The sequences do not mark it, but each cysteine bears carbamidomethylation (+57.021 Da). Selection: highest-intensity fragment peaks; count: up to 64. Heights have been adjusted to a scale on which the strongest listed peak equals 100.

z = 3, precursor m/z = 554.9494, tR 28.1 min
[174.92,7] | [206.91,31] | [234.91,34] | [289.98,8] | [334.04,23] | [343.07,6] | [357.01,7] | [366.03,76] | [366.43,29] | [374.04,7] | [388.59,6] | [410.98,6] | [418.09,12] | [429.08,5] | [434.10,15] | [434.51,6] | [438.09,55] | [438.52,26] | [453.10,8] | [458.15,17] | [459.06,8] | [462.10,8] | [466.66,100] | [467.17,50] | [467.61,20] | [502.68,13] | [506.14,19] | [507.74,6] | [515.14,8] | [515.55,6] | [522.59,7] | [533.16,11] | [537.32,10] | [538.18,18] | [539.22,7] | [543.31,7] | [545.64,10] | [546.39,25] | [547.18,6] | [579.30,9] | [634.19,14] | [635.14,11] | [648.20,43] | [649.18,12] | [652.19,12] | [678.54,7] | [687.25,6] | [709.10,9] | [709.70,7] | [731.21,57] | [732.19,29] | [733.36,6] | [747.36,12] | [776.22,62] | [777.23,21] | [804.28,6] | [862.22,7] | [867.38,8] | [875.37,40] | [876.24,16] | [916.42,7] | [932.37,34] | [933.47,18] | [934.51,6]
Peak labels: 174.92 y1, 289.98 y2, 366.03 y6^2+ or b3-18, 374.04 b6^2+, 466.66 b8^2+, 506.14 y4, 515.14 y9^2+ or b9^2+, 579.30 b10^2+, 634.19 y5, 687.25 b12^2+, 709.10 y12^2+, 731.21 y6, 732.19 y6 isotope, 747.36 b6, 804.28 b7, 916.42 y8, 932.37 b8, 933.47 b8 isotope
Candidates:
1. VFHHILGQPQSEDR: 0.99
Modified residues: none
Molecular formula: C73H111N23O22
Explained intensity: 36%
Neutral mass: 1661.826 Da
Order taken from the database: V1-F2, H3-L6, S11-E12

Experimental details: The sample was prepared from Rhizobium cf. leguminosarum. The digestion used trypsin. Measured on LTQ Orbitrap Elite (CID). Fragment masses are of low resolution, good to about 0.5 m/z.